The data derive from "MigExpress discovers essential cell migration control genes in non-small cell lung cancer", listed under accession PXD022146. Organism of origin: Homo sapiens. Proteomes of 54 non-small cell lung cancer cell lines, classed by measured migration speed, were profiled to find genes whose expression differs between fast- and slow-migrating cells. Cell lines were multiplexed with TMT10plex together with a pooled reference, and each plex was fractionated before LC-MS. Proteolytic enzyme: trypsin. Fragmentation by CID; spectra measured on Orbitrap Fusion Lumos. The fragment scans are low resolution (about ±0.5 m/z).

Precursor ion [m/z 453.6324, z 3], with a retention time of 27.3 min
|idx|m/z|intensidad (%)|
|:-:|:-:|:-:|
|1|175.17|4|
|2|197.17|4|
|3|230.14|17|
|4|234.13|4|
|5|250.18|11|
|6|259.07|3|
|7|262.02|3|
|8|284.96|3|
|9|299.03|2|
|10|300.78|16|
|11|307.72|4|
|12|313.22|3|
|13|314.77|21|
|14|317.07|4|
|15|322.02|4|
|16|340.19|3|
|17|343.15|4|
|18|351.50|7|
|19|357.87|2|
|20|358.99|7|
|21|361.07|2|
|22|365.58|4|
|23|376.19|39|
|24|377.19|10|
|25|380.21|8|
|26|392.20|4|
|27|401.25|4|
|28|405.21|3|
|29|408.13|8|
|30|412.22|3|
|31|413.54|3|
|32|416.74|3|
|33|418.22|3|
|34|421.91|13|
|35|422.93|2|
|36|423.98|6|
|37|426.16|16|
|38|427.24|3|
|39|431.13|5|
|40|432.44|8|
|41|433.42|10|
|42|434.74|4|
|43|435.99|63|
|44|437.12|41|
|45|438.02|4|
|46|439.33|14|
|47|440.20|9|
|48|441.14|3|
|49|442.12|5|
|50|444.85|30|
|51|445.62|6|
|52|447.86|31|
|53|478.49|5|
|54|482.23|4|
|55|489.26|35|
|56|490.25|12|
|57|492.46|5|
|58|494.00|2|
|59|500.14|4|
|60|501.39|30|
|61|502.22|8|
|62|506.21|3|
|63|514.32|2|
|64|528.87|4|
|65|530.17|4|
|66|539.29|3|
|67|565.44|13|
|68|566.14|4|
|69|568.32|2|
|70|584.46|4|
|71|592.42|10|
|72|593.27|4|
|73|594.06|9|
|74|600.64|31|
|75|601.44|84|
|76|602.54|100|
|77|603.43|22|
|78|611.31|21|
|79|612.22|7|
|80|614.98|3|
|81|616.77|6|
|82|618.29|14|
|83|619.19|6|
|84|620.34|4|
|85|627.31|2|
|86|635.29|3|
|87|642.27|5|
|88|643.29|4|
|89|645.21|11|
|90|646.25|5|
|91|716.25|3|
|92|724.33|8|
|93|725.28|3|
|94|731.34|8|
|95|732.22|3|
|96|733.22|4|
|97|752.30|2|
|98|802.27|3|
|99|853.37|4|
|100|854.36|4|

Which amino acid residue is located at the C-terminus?
Lysine [K].

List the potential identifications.
(tmt)-LREIELK(tmt)
How sure: very likely
Competing matches: (tmt)-EEIIRLK(tmt) - long shot
The evidence is split between these peptides.

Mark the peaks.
[(376.19, "y1"), (489.26, "y2"), (618.29, "y3"), (731.34, "y4"), (343.15, "b1"), (250.18, "b2++"), (314.77, "b3++"), (435.99, "b5++"), (421.91, "y5-H2O++"), (611.31, "b3-NH3"), (447.86, "prec-H2O+++"), (377.19, "y1 iso1"), (490.25, "y2 iso1"), (612.22, "b3-NH3 iso1"), (619.19, "y3 iso1"), (732.22, "y4 iso1")]

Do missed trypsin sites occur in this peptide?
The count is 1, after R2.